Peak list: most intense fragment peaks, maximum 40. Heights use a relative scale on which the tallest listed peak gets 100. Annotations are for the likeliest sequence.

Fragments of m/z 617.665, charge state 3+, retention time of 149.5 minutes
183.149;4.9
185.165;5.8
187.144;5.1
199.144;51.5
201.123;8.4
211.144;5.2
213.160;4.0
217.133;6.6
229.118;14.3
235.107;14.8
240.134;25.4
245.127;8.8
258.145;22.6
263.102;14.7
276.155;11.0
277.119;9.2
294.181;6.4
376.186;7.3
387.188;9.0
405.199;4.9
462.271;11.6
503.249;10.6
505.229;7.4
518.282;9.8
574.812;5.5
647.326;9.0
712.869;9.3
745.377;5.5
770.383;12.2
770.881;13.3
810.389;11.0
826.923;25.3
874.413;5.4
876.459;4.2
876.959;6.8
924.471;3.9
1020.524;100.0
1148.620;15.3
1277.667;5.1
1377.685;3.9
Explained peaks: 276.155 y2+, 405.199 y3+, 518.282 y4+, 647.326 y5+, 810.389 y6+, 1020.524 y8+, 1148.620 y9+, 574.812 y9++, 1277.667 y10+, 712.869 y11++, 770.383 y12++, 826.923 y13++, 876.459 y14++, 199.144 b2+, 258.145 y2-H2O+, 387.188 y3-H2O+, 183.149 internal-PL-CO, 185.165 internal-VL-CO, 201.123 internal-LD-CO, 211.144 internal-PL, 213.160 internal-VL, 229.118 internal-LD, 235.107 internal-DF-CO, 263.102 internal-DF, 277.119 internal-FE, 376.186 internal-LDF, 503.249 internal-PLYE, 505.229 internal-LDFE, 745.377 internal-PLYELE, 770.881 y12++ M+1, 876.959 y14++ M+1
Ranked matches: {"VVLDFEKPLYELEEK": "99%"}
Chemical formula: C87H135N17O27; Theoretical neutral mass: 1849.9713 Da; Cleavages seen: 12 of 14; Protein: Acetyl-coenzyme A carboxylase carboxyl transferase subunit alpha (accA, Q8KG09); Order taken from the database: P8-L9, E14-K15

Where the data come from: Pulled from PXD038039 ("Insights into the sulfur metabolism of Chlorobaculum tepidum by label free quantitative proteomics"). The sample under study is from Chlorobaculum tepidum TLS. Cleavage enzyme: trypsin. The technique used to fragment the peptides was HCD.